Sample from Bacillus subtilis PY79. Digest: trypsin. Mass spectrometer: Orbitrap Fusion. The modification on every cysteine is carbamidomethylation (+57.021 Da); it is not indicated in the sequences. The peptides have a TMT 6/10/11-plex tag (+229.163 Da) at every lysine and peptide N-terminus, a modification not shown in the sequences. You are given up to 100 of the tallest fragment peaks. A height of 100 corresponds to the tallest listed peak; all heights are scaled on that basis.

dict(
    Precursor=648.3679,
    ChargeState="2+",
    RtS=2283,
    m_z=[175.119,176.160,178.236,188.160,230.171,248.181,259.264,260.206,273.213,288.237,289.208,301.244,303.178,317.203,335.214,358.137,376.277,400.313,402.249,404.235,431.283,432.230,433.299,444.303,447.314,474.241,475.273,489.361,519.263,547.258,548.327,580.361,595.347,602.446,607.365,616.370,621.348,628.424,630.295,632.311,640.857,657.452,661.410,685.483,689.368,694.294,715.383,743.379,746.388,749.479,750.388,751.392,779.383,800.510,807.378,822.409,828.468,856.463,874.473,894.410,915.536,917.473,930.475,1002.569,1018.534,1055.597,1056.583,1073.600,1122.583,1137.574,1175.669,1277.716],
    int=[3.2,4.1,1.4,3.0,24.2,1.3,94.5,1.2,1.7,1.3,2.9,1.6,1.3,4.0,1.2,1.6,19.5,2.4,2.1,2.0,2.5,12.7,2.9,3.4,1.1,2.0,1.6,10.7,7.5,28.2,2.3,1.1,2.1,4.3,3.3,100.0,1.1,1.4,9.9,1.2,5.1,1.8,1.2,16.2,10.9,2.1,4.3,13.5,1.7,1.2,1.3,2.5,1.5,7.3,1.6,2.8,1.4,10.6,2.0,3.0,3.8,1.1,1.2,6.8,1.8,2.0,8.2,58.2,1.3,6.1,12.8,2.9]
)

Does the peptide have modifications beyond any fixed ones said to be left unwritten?
Yes, namely oxidation on M4.

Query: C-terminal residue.
Lysine (K).

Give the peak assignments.
- 376.277: y1 +K
- 489.361: y2 +I
- 602.446: y3 +I
- 749.479: y4 +M[+15.9949]
- 317.203: b1 +S
- 432.230: b2 +D
- 547.258: b3 +D
- 694.294: b4 +M[+15.9949]
- 807.378: b5 +I
- 685.483: y4-CH4SO
- 800.510: y5-CH4SO
- 915.536: y6-CH4SO
- 630.295: b4-CH4SO
- 743.379: b5-CH4SO
- 856.463: b6-CH4SO
- 289.208: a1
- 404.235: a2
- 519.263: a3
- 779.383: a5
- 616.370: precursor-CH4SO++
- 230.171: tag ion

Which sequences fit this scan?
SDDM[+15.9949]IIK
Reliability: 0.99

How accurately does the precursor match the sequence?
Compared with the calculated m/z (648.3677), the error amounts to +0.3 ppm.

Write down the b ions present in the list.
b1, b2, b3, b4 and b5.

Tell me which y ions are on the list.
y1, y2, y3 and y4.